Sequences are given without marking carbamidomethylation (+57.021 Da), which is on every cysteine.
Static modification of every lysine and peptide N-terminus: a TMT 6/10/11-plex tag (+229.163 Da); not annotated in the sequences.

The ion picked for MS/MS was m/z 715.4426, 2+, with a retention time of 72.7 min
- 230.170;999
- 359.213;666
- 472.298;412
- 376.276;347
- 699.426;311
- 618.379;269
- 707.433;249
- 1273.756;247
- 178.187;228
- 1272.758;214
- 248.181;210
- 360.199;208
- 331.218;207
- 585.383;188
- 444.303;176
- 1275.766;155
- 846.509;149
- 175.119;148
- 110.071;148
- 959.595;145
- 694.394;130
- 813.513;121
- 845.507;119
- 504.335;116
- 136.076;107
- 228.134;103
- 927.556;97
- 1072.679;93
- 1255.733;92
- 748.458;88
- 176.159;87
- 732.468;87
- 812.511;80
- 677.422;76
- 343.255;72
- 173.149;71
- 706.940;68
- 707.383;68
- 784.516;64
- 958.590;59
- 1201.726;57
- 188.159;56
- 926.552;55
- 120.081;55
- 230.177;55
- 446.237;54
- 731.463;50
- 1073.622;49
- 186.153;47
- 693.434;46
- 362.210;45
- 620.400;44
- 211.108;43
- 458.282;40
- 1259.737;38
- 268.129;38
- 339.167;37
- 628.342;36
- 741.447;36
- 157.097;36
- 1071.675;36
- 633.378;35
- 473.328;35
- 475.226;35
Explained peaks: 230.170 [cleaved tag], 331.218 [a1], 359.213 [b1], 376.276 [y1], 444.303 [a2], 472.298 [b2], 504.335 [y2], 585.383 [b3], 618.379 [y3], 699.426 [b4], 731.463 [y4], 784.516 [a5], 812.511 [b5], 845.507 [y5], 926.552 [b6], 958.590 [y6], 1071.675 [y7]
Hits:
- EILNINQK, 99%
Chemical formula: C58[13C]8H114N14[15N]2O18; Calculated monoisotopic mass: 1428.8706 Da; Precursor mass error: +0.0 ppm; Bond coverage: 7 of 7; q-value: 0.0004; Precursor neutral mass: 1428.871 Da

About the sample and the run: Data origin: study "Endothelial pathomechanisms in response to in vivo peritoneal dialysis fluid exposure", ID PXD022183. The sample comes from Homo sapiens. The peptides come from proteins digested with trypsin. Instrument: Q Exactive (fragmentation by HCD).